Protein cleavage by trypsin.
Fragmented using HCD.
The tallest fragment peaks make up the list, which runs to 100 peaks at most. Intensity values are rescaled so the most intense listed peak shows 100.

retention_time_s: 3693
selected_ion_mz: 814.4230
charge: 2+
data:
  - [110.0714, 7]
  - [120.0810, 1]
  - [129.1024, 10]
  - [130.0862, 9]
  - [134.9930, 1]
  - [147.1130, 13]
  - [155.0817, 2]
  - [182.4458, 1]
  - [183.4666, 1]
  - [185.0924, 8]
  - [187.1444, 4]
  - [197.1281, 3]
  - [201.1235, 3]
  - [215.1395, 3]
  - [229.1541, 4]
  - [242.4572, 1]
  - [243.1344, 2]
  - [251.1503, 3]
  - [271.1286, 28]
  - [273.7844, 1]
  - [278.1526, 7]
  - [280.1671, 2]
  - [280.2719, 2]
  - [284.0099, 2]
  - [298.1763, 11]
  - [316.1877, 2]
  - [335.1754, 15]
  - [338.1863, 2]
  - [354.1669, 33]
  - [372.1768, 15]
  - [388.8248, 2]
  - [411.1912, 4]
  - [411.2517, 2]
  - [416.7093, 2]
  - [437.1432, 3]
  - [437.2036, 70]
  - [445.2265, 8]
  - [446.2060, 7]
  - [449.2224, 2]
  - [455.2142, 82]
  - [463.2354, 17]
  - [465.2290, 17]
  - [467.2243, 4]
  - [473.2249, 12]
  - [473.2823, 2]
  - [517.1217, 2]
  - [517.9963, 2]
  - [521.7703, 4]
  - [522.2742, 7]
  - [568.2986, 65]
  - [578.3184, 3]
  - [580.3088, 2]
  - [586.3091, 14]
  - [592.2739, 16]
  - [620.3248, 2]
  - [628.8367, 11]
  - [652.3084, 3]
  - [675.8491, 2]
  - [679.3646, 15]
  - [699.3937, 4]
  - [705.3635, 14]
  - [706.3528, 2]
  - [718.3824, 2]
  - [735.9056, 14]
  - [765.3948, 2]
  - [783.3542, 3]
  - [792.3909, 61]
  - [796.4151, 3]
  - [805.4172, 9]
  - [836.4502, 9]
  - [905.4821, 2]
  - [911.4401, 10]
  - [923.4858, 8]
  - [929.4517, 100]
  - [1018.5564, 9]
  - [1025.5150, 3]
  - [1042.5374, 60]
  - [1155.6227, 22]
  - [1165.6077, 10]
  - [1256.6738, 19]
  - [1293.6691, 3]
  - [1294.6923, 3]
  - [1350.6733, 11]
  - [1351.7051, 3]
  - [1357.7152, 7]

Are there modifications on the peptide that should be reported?
Yes. To report: acetylation on the N-terminus.

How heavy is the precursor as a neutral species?
Applying (m/z − 1.00728) × 2 yields 1626.831 Da.

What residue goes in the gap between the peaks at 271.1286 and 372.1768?
The spacing of 101.0482 matches threonine (T), whose residue mass is 101.0477.

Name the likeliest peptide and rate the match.
[Acetyl]-DITTLLHSLEQGMK
Confidence in the match: almost certain, 99%

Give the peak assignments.
110.0714: immonium H
129.1024: y1-H2O
130.0862: y1-NH3
147.1130: y1
187.1444: internal IT-CO
197.1281: internal IT-H2O
201.1235: internal SL
215.1395: internal IT
243.1344: a2
251.1503: internal LH
271.1286: b2
278.1526: y2
298.1763: internal ITT-H2O
316.1877: internal ITT
335.1754: y3
354.1669: b3-H2O
372.1768: b3
445.2265: y4-H2O
446.2060: y4-NH3
455.2142: b4-H2O
463.2354: y4
465.2290: y8++
467.2243: internal HSLE
473.2249: b4
521.7703: y9++
568.2986: b5-H2O
578.3184: y10++
586.3091: b5
592.2739: y5
620.3248: y11-NH3++
628.8367: y11++
675.8491: b12++
679.3646: y12++
699.3937: b6
705.3635: y6
735.9056: y13++
792.3909: y7
805.4172: precursor-H2O++
836.4502: b7
905.4821: b8-H2O
911.4401: y8-H2O
923.4858: b8
929.4517: y8
1018.5564: b9-H2O
1025.5150: y9-NH3
1042.5374: y9
1155.6227: y10
1165.6077: b10
1256.6738: y11
1293.6691: b11
1357.7152: y12